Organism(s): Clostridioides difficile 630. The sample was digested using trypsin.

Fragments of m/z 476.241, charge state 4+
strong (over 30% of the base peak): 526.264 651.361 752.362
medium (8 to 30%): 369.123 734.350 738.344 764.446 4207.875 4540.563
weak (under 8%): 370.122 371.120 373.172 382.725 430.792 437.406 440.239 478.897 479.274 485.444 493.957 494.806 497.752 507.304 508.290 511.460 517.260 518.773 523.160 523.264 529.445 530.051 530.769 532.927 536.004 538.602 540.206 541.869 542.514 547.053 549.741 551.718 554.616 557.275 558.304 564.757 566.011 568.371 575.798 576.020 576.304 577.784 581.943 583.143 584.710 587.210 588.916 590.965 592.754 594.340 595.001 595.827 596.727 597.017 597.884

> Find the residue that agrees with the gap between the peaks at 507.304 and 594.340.
Peak-to-peak difference 87.036; matches serine (S), residue mass 87.032.

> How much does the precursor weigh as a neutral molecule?
Subtract 1.00728 from the m/z and multiply the result by 4: 1900.935 Da.

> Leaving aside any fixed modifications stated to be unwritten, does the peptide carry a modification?
Yes. To be listed: deamidation on N10.

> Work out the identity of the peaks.
507.304 y4+ | 594.340 y5+ | 651.361 y6+ | 764.446 y7+ | 382.725 y7++ | 440.239 y8++ | 497.752 y9++ | 526.264 y10++ | 575.798 y11++ | 508.290 b5+ | 752.362 b7+ | 517.260 y10-H2O++ | 734.350 b7-H2O+ | 373.172 int(DIGS)

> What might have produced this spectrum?
LVHGTEDVGN[Deamidated]DIGSGFRK
Conf.: confident

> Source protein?
Lipoprotein (CD630_14860, Q18C05), residues 165 to 182.

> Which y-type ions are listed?
y4, y5, y6, y7, y8, y9, y10 and y11.